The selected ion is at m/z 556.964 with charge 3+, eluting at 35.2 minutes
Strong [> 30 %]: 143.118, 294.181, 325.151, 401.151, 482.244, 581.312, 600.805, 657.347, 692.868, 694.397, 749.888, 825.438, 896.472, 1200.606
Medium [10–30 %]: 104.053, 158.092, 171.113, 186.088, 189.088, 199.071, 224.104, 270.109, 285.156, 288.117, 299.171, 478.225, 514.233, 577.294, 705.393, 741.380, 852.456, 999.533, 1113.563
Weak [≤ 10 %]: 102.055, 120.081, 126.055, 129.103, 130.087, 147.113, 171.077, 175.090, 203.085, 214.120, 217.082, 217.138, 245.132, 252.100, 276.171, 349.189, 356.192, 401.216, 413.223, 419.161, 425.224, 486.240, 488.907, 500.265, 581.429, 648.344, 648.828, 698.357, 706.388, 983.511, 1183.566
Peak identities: [(349.189, "y3"), (478.225, "y4"), (577.294, "y5"), (705.393, "y6"), (852.456, "y7"), (999.533, "y8"), (500.265, "y8²⁺"), (1113.563, "y9"), (1200.606, "y10"), (600.805, "y10²⁺"), (657.347, "y11²⁺"), (692.868, "y12²⁺"), (749.888, "y13²⁺"), (171.113, "b2"), (285.156, "b3"), (356.192, "b4"), (158.092, "y1-NH3"), (1183.566, "y10-NH3"), (648.344, "y11-H2O²⁺"), (648.828, "y11-NH3²⁺"), (741.380, "y13-NH3²⁺"), (143.118, "a2"), (186.088, "int NA"), (214.120, "int VN"), (276.171, "int FK"), (299.171, "int NAL"), (102.055, "Imm-E"), (120.081, "Imm-F")]
Suggested sequence: AVNALSNFFKVESSR, almost certain, 99%
PTMs: none | Elemental formula: C74H117N21O23 | Calculated mass: 1667.8631 Da | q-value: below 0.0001 | From protein: DNA topoisomerase (ATP-hydrolyzing) (Celly_2985, F0RCS0) | Residues: 119-133 | Precursor neutral mass: 1667.870 Da | Order not shown by the fragments: A1-V2, S13-R15
Looks chimeric with: ESAMLVGMFK [z=2] - y1 147.113, b2 217.082, b3 288.117, y2 294.181, b4 419.161, y3 425.224, y4 482.244, y5 581.312, y6 694.397, y7 825.438, y8 896.472, y9 983.511

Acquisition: The study covers Cellulophaga lytica and Pseudosulfitobacter pseudonitzschiae. Conditions of this sample: material: cells from agar colonies; medium: RMAR agar (1.2% agar). Cleavage enzyme: trypsin. Data were collected with HCD fragmentation on Orbitrap Exploris 480.